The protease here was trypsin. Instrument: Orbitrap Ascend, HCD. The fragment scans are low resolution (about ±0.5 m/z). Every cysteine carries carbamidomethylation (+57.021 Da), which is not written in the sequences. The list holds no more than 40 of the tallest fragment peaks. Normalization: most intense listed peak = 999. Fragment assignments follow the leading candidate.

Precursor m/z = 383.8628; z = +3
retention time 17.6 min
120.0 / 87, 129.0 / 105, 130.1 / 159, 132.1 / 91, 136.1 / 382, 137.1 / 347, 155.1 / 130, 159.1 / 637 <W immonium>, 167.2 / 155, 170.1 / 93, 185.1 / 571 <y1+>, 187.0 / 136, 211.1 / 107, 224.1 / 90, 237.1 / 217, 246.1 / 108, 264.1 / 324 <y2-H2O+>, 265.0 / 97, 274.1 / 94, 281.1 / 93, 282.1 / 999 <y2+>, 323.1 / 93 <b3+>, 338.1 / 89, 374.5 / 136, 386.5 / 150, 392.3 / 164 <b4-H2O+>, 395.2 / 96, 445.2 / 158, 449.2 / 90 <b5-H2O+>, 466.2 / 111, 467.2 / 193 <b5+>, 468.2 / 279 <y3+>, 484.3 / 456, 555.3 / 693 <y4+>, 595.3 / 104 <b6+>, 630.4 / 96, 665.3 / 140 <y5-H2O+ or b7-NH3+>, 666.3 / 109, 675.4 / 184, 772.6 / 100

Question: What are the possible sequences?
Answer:
1. K[+8.0142]GESGQSWPR[+10.0083] 99%

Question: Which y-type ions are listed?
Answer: y1, y2, y3 and y4.

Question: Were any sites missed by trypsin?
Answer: Missed sites: 0.

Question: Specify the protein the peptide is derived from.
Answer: Prostaglandin E synthase 3 (PTGES3, Q15185), residues 79 to 88.

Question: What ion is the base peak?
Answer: At m/z 282.1: y2+, corresponding to the last 2 residues (PR), charge 1+.